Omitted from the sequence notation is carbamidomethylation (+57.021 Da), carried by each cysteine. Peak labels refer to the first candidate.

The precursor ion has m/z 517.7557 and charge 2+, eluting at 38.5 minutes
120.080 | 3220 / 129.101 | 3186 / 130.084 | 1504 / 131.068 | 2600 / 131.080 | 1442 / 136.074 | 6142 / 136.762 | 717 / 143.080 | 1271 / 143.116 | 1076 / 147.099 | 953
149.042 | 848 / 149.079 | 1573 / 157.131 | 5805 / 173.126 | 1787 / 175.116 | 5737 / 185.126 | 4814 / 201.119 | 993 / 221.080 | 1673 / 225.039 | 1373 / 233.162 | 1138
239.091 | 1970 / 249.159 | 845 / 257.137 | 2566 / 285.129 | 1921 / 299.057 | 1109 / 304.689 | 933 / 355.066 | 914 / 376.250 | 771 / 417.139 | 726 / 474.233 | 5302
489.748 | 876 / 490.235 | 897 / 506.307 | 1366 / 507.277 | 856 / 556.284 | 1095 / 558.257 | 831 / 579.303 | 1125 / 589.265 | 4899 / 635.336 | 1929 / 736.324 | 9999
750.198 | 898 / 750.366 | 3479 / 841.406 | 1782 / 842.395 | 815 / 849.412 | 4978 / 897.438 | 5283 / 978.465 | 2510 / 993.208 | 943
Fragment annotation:
y(1) +R	175.116
y(4) +FLA	506.307
y(5) +E	635.336
y(6) +D	750.366
y(7) +F	897.438
b(2) +HF	285.129
b(7)-H2O	842.395
a(2)	257.137
immonium F	120.080
ID: HFDEFLAR
Chance of being right: 95%
Monoisotopic mass: 1033.4981 Da
Mass error: -1.2 ppm
Intensity explained: 24%
Cleavages seen: 5 of 7
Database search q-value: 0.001
Residues the ladder does not order: F5-A7

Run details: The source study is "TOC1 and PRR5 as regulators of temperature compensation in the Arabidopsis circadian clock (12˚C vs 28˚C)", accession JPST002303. Organism of origin: Arabidopsis thaliana. Cleavage enzyme: trypsin. For these measurements the instrument was Orbitrap Exploris 480 and fragmentation was done by HCD.